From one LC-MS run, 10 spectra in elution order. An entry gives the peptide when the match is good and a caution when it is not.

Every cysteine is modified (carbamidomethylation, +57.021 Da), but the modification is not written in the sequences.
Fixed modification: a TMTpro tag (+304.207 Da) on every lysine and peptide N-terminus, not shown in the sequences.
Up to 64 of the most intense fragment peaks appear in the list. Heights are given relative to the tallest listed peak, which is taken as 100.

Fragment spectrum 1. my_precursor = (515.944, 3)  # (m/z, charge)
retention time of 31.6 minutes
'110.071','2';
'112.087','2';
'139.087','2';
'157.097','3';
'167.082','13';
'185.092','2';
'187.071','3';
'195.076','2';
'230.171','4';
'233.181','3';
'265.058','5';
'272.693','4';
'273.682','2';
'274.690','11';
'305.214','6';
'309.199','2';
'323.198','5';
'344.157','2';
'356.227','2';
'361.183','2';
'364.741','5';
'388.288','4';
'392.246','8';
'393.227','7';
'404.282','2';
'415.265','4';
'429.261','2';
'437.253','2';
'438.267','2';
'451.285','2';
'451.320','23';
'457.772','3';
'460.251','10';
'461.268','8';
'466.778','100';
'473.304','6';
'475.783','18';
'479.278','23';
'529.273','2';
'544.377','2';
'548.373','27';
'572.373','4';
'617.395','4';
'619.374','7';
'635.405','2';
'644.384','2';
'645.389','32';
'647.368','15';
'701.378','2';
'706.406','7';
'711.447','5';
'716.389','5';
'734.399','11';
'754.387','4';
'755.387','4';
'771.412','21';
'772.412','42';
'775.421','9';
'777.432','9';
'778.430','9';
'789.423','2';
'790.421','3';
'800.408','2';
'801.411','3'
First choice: SSPASPS[Phospho]PK
Conf.: 85%
Other contenders: SSPAS[Phospho]PSPK [10%]
Fragment matches under the best match:
274.690	y2 2+
305.214	cleaved tag
309.199	y3-H3PO4 2+
392.246	b1
451.285	a2
451.320	y1
461.268	b2-H2O
479.278	b2
548.373	y2
617.395	y3-H3PO4
619.374	a4
647.368	b4
706.406	a5
716.389	b5-H2O
734.399	b5

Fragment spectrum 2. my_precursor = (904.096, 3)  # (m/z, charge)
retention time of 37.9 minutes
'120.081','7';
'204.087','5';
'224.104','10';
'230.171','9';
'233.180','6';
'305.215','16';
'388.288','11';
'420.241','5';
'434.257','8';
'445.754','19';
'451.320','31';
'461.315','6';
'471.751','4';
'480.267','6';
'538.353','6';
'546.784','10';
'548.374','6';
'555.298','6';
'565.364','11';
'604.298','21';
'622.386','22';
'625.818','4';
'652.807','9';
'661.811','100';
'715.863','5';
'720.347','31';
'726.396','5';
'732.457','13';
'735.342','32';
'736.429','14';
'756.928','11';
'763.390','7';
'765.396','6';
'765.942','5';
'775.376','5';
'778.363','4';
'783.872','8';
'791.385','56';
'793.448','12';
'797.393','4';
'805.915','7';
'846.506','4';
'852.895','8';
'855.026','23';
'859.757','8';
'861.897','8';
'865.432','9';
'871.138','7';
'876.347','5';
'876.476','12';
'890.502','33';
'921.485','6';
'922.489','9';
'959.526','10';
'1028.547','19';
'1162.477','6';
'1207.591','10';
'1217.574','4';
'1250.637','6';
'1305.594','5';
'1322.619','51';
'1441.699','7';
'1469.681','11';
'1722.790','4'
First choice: REGNTTEDDFPSS[Phospho]PGNGNK
Conf.: 98%
Fragment matches:
120.081	imm F
305.215	cleaved tag
445.754	y6 2+
451.320	y1
461.315	b1
480.267	y7-H3PO4 2+
546.784	b7 2+
565.364	y2
604.298	b8 2+
622.386	y3
652.807	b9-H2O 2+
661.811	b9 2+
735.342	b10 2+
736.429	y4
783.872	b11 2+
793.448	y5
861.897	b13-H3PO4 2+
890.502	y6
959.526	y7-H3PO4
1207.591	b8
1305.594	b9-NH3
1322.619	b9
1469.681	b10
1722.790	b13-H3PO4

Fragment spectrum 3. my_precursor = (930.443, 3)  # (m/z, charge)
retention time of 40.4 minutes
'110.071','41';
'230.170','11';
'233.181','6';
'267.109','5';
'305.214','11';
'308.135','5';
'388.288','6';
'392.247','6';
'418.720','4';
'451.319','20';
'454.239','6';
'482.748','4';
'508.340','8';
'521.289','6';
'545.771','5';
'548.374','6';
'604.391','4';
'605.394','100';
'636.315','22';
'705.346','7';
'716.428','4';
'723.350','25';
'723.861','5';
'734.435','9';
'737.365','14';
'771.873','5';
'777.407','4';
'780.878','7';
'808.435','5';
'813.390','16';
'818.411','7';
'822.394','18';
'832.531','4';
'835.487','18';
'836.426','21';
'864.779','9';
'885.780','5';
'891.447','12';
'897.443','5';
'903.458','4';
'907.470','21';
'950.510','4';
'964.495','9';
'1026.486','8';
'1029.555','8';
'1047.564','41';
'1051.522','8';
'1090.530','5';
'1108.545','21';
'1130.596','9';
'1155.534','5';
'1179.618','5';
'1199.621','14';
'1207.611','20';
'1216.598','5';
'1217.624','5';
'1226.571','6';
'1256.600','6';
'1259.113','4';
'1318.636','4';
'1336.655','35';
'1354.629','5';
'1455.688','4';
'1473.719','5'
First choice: SEDSIAGSGVEHST[Phospho]PDTEPGK as its M+1 isotope
Conf.: 95%
Other contenders: SEDSIAGSGVEHS[Phospho]TPDTEPGK as its M+1 isotope [5%]
Fragment matches under the best match:
110.071	imm H
267.109	int(EH)
305.214	cleaved tag
392.247	b1
451.319	y1
508.340	y2
521.289	b2
605.394	y3
636.315	b3
705.346	b4-H2O
716.428	y4-H2O
723.350	b4
734.435	y4
737.365	b12 2+
771.873	b13-H2O 2+
780.878	b13 2+
808.435	a5
822.394	b14-H3PO4 2+
835.487	y5
836.426	b5
897.443	precursor-H3PO4 3+
907.470	b6
950.510	y6
964.495	b7
1029.555	y7-H2O
1047.564	y7
1051.522	b8
1090.530	b9-H2O
1108.545	b9
1130.596	y8-H3PO4
1179.618	a10
1207.611	b10
1217.624	y9-H3PO4
1318.636	b11-H2O
1336.655	b11
1455.688	b12-H2O
1473.719	b12

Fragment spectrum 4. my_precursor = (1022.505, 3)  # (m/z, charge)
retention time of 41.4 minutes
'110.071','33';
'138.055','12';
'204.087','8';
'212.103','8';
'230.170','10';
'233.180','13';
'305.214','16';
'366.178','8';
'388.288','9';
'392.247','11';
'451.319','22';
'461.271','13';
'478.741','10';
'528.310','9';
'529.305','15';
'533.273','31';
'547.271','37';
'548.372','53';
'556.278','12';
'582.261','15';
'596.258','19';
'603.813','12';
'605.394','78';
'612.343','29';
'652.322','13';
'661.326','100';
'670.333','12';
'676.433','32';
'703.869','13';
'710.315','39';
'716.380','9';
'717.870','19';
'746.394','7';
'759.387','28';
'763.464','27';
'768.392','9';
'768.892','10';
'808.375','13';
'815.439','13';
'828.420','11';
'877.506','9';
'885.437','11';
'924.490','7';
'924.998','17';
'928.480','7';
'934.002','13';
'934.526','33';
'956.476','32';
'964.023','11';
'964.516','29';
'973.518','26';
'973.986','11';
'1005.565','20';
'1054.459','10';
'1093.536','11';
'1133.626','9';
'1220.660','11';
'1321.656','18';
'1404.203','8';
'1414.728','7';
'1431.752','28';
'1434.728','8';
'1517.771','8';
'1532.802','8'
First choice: SHTS[Phospho]EGAHLDITPNSGAAGNSAGPK as its M+1 isotope
Conf.: 95%
Fragment matches:
110.071	imm H
212.103	int(PN)
305.214	cleaved tag
366.178	int(HLD)
392.247	b1
451.319	y1
478.741	b7-H3PO4 2+
529.305	b2
547.271	b8-H3PO4 2+
548.372	y2
596.258	b8 2+
603.813	b9-H3PO4 2+
605.394	y3
612.343	b3-H2O
661.326	b10-H3PO4 2+
676.433	y4
710.315	b10 2+
716.380	y13 2+
717.870	b11-H3PO4 2+
763.464	y5
768.392	b12-H3PO4 2+
768.892	b12-H3PO4 2+ isotope
808.375	b12-H2O 2+
828.420	b5-H3PO4
877.506	y6
885.437	b6-H3PO4
934.526	y7
956.476	b7-H3PO4
1005.565	y8
1054.459	b7
1093.536	b8-H3PO4
1133.626	y10
1220.660	y11
1321.656	b10-H3PO4
1414.728	y13-NH3
1431.752	y13
1434.728	b11-H3PO4
1532.802	y14

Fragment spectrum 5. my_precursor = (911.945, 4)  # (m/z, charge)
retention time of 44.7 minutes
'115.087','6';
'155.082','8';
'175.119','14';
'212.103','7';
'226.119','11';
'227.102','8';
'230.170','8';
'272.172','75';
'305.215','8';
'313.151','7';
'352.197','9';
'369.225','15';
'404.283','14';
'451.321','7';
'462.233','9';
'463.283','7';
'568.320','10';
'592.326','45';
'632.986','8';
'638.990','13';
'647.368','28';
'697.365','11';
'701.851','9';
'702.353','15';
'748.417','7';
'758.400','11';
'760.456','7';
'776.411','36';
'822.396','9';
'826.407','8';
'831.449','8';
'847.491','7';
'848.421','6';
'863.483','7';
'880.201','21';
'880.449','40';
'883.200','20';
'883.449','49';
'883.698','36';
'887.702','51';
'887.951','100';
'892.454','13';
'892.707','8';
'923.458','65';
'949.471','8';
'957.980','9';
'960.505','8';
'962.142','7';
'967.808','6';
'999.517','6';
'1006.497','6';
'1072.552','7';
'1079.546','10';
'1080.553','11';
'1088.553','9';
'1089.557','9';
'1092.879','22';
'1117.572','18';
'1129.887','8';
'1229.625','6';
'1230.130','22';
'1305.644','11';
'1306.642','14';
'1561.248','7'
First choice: GTEPSPGGTPQPSRPVS[Phospho]PAGPPEGVPEEAQPPR as its M+1 isotope
Conf.: 65%
Other contenders: GTEPSPGGTPQPS[Phospho]RPVSPAGPPEGVPEEAQPPR as its M+1 isotope [15%]; GTEPSPGGTPQ[Deamidated]PS[Phospho]RPVSPAGPPEGVPEEAQPPR [5%]
Fragment matches under the best match:
175.119	y1
212.103	int(PGG)
226.119	int(PAG)
272.172	y2
305.215	cleaved tag
313.151	int(QPS)
352.197	y3-NH3
369.225	y3
462.233	y8 2+
463.283	b2
568.320	y5
592.326	b3
697.365	y6
701.851	y13 2+
702.353	y13 2+ isotope
748.417	a5
758.400	b5-H2O
776.411	b5
826.407	y7
923.458	y8
1072.552	b20-H3PO4 2+
1079.546	y10
1080.553	y10 isotope
1088.553	b9
1089.557	b9 isotope
1229.625	y24-H3PO4 2+
1230.130	y24-H3PO4 2+ isotope
1305.644	y12
1306.642	y12 isotope

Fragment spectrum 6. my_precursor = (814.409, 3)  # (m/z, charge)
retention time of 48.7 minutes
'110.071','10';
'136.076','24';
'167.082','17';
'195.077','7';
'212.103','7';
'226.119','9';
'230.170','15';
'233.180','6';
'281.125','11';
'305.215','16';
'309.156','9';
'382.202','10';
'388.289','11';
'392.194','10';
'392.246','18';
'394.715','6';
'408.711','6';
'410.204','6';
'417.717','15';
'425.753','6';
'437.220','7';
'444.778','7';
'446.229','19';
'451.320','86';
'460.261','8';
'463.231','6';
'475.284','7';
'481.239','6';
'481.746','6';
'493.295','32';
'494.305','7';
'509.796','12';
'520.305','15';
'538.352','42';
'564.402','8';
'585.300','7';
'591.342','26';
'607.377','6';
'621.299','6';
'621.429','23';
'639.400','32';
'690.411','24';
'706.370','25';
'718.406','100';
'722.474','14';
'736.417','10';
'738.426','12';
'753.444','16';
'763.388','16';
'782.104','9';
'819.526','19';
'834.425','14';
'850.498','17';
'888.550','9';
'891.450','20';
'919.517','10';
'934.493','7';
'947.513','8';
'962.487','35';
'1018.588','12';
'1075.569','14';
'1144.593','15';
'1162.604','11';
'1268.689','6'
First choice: SQAN[Deamidated]GAGALS[Phospho]YVSPNTSK
Conf.: 90%
Fragment matches:
136.076	imm Y
212.103	int(PN)
305.215	cleaved tag
392.246	b1
425.753	y5 2+
451.320	y1
460.261	y6-H2O 2+
509.796	y7-H2O 2+
520.305	b2
538.352	y2
591.342	b3
639.400	y3
706.370	b4
736.417	y4-NH3
753.444	y4
763.388	b5
834.425	b6
850.498	y5
891.450	b7
919.517	y6-H2O
934.493	a8
962.487	b8
1018.588	y7-H2O
1075.569	b9
1144.593	b10-H3PO4
1268.689	y9-H3PO4

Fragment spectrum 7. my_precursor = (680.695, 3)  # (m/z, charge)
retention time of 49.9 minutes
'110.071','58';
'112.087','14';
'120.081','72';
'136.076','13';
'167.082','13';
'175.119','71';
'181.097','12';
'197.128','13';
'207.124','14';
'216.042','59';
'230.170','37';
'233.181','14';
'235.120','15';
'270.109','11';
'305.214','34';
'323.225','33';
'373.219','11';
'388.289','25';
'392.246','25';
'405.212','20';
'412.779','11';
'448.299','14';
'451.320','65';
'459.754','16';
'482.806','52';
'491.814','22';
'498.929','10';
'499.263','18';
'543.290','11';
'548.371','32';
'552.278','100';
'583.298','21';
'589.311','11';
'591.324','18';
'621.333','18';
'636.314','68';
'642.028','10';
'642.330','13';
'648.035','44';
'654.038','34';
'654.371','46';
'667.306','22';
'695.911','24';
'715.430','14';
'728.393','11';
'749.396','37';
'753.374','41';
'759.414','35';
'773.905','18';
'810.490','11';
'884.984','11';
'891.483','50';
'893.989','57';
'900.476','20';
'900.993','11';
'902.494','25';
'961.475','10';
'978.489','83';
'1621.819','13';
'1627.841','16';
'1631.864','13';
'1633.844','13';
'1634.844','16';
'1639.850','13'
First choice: SKAS[Phospho]PTLDFTER
Conf.: 99%
Fragment matches:
112.087	imm R-NH3
120.081	imm F
175.119	y1
305.214	cleaved tag
392.246	b1
405.212	y3
412.779	b2 2+
448.299	b3 2+
482.806	b4-H3PO4 2+
552.278	y4
648.035	precursor-H3PO4 3+
667.306	y5
695.911	b8-H3PO4 2+
978.489	y8

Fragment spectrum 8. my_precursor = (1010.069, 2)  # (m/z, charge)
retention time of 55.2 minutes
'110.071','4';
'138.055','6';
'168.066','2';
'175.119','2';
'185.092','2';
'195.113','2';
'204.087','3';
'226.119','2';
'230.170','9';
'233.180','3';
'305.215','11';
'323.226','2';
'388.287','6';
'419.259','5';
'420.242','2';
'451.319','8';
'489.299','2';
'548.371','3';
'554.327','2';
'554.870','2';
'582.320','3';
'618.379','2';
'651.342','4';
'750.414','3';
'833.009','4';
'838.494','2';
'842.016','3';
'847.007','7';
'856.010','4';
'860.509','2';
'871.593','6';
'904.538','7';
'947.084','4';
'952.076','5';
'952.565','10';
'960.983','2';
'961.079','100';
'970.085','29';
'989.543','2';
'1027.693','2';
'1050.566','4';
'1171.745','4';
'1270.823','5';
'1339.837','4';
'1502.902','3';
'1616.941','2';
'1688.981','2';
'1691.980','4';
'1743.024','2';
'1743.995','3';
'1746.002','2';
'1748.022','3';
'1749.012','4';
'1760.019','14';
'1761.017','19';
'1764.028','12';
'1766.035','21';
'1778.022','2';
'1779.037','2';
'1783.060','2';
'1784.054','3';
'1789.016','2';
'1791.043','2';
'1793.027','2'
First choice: NYS[Phospho]VGSRPLKPL
Conf.: 99%
Fragment matches:
305.215	cleaved tag
419.259	b1
554.327	a2
582.320	b2
651.342	b3-H3PO4
750.414	b4-H3PO4
847.007	b10-H3PO4 2+
871.593	y5
961.079	precursor-H3PO4 2+
1027.693	y6
1050.566	b7-H3PO4
1171.745	y8
1270.823	y9
1339.837	y10-H3PO4
1502.902	y11-H3PO4

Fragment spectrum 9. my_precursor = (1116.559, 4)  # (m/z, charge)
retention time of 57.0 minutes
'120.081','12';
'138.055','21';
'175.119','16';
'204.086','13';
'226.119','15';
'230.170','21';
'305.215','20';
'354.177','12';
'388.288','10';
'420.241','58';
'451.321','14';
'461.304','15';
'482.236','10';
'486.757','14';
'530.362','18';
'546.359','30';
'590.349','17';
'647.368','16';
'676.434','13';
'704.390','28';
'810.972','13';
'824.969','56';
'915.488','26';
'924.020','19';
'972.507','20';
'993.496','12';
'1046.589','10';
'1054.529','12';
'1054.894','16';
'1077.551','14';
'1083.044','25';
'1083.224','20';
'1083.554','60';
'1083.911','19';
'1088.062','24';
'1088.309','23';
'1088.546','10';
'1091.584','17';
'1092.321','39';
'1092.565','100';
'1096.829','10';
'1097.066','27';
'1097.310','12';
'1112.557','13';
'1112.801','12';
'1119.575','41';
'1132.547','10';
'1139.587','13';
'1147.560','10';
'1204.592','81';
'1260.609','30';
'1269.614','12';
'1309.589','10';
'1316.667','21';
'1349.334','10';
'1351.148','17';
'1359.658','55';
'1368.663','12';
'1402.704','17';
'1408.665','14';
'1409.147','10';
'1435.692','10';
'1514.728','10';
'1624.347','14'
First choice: NGLGGPNGFPKPTPEEGPPELNRQS[Phospho]PNSSSAAASVASR
Conf.: 60%
Other contenders: none of these [40%]
Fragment matches:
120.081	imm F
175.119	y1
305.215	cleaved tag
993.496	y11
1054.529	y21-H3PO4 2+
1083.044	y22-H3PO4 2+
1083.554	y28 3+
1092.565	b16-NH3 2+
1119.575	b26 3+
1147.560	y23-H3PO4 2+
1204.592	y13
1260.609	y25-H3PO4 2+
1309.589	y25 2+
1359.658	y27-H3PO4 2+
1408.665	y27 2+
1624.347	y29-H3PO4 2+

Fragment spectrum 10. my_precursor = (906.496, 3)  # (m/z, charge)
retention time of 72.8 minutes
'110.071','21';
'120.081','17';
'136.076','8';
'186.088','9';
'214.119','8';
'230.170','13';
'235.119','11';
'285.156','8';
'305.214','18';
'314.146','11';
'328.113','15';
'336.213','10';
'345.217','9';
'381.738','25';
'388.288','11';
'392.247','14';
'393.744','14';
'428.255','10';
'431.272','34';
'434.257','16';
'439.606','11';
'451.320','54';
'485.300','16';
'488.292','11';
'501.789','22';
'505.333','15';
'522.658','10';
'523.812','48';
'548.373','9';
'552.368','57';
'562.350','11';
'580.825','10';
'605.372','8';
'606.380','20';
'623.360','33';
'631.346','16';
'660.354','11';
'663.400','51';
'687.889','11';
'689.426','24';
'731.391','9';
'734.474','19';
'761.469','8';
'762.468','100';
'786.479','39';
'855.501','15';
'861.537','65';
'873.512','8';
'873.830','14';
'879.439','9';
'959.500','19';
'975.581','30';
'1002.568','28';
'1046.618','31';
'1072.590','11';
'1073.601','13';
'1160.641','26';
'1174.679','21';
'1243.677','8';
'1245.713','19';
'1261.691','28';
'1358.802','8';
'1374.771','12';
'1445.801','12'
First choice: SLTGVVNAQALTSAFS[Phospho]PHTK
Conf.: 90%
Fragment matches:
110.071	imm H
120.081	imm F
186.088	int(NA)
214.119	int(VN)
235.119	int(PH)
285.156	int(VNA)
305.214	cleaved tag
314.146	int(NAQ)
336.213	y3-H2O 2+
345.217	y3 2+
392.247	b1
393.744	y4 2+
428.255	y5-H3PO4 2+
451.320	y1
501.789	y6-H3PO4 2+
505.333	b2
552.368	y2
580.825	y8-H3PO4 2+
606.380	b3
631.346	y9-H3PO4 2+
663.400	b4
687.889	y10-H3PO4 2+
689.426	y3
734.474	a5
762.468	b5
786.479	y4
855.501	y5-H3PO4
861.537	b6
873.830	precursor-H3PO4 3+
975.581	b7
1002.568	y6-H3PO4
1046.618	b8
1073.601	y7-H3PO4
1160.641	y8-H3PO4
1174.679	b9
1245.713	b10
1261.691	y9-H3PO4
1358.802	b11
1374.771	y10-H3PO4
1445.801	y11-H3PO4

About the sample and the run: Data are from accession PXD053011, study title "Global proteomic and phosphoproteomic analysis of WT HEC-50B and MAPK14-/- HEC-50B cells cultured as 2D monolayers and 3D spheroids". The biological material was derived from Homo sapiens. The sample: strain: HEC-50B; material: cells; time: 12 days culture; extract: phosphopeptides (Fe-NTA enrichment); mixed conditions: wild type and MAPK14 knockout, 2D monolayer and 3D spheroid; fraction: 4. The proteins had been digested by trypsin. Spectra from Orbitrap Exploris 480, fragmentation method HCD.